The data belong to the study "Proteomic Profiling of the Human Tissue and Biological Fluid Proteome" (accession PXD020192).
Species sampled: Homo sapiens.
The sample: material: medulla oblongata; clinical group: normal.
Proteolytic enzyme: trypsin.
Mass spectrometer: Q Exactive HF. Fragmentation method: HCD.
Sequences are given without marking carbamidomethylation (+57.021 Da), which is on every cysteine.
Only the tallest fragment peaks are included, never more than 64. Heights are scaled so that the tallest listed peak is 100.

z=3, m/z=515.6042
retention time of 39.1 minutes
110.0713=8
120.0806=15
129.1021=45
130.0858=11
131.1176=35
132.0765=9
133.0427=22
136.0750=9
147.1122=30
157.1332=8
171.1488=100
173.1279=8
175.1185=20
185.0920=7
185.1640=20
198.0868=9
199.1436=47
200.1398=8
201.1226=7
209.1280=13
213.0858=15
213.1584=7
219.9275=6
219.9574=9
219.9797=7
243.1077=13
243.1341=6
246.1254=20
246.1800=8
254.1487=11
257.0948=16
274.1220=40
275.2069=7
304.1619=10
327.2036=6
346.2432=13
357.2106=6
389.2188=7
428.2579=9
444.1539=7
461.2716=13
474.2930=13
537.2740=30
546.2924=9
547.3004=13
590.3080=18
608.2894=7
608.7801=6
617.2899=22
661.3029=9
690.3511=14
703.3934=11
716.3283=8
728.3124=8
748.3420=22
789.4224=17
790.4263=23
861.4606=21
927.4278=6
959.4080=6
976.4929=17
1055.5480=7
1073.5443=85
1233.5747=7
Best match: VVICPDASLEDAKK
Chance of being right: 0.99
Chemical formula: C66H113N17O23S
Precursor mass error: -0.5 ppm
Intensity explained: 65%
Bonds covered: 12 of 13
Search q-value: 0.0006
Source protein: Parkinson disease protein 7 (PARK7, Q99497)
Taxon: Homo sapiens
Measured neutral mass: 1543.791 Da
Marked peaks:
- 147.11: y1
- 275.21: y2
- 346.24: y3
- 461.27: y4
- 590.31: y5
- 703.39: y6
- 790.43: y7
- 861.46: y8
- 976.49: y9
- 1073.54: y10
- 537.27: y10^2
- 1233.57: y11
- 617.29: y11^2
- 199.14: b2
- 129.10: y1-18
- 130.09: y1-17
- 608.29: y11-18^2
- 608.78: y11-17^2
- 171.15: a2
- 173.13: SL-28 internal
- 185.09: PD-28 internal
- 185.16: VI-28 internal
- 200.14: AK internal
- 201.12: SL internal
- 213.09: PD internal
- 213.16: VI internal
- 243.13: LE internal
- 246.13: IC-28 internal
- 274.12: IC internal
- 444.15: CPDA internal
- 133.04: C(cam) immonium